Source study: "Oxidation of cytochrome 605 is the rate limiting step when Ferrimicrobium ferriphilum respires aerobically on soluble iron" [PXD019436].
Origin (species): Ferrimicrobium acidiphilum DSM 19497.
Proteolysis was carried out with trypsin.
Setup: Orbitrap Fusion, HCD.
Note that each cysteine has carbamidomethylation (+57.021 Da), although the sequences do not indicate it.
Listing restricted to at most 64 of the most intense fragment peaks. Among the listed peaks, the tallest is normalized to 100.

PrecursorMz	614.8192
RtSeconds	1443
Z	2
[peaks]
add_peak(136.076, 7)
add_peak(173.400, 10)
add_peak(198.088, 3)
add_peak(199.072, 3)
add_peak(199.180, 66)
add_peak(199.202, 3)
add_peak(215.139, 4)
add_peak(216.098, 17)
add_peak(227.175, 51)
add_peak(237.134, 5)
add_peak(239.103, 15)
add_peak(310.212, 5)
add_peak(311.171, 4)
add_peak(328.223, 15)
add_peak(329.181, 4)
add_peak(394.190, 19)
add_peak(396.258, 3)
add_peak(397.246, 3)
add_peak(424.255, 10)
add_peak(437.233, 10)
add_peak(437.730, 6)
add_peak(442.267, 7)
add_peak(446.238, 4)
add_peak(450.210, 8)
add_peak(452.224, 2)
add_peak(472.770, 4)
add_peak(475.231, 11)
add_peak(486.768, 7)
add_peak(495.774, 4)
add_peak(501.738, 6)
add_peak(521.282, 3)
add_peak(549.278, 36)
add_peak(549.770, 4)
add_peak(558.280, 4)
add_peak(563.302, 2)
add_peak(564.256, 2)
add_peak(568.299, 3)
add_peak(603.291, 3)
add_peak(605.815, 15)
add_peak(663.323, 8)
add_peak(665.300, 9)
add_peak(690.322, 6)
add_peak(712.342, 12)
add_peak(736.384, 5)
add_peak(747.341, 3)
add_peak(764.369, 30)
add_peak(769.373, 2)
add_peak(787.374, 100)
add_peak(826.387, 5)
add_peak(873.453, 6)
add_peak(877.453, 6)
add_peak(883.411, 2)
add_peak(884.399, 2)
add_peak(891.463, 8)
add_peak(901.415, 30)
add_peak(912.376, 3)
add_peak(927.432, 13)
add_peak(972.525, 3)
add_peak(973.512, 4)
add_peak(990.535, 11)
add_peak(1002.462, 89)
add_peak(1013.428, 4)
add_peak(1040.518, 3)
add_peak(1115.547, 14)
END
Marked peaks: {"239.103": "y2 +YG", "475.231": "y4 +HV", "603.291": "y5 +Q", "690.322": "y6 +S", "787.374": "y7 +P", "394.190": "y7++", "901.415": "y8 +N", "1002.462": "y9 +T", "501.738": "y9++", "1115.547": "y10 +L", "558.280": "y10++", "227.175": "b2 +IL", "328.223": "b3 +T", "442.267": "b4 +N", "891.463": "b8", "446.238": "b8++", "990.535": "b9 +V", "495.774": "b9++", "883.411": "y8-H2O", "884.399": "y8-NH3", "549.278": "y10-H2O++", "549.770": "y10-NH3++", "310.212": "b3-H2O", "424.255": "b4-H2O", "873.453": "b8-H2O", "437.233": "b8-H2O++", "437.730": "b8-NH3++", "972.525": "b9-H2O", "973.512": "b9-NH3", "486.768": "b9-H2O++", "568.299": "b10-H2O++", "199.180": "a2", "605.815": "p-H2O++", "198.088": "internal TN-H2O", "215.139": "internal LT", "216.098": "internal TN", "237.134": "internal HV", "311.171": "internal LTN-H2O", "329.181": "internal LTN", "450.210": "internal PSQH", "452.224": "internal SQHV", "712.342": "internal PSQHVY", "136.076": "immonium Y"}
Likeliest peptide: ILTNPSQHVYG [99%]
Modifications: none
Chemical formula: C55H85N15O17
Explained intensity: 84%
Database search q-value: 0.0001
Observed mass: 1227.624 Da
Order taken from the database: Y10-G11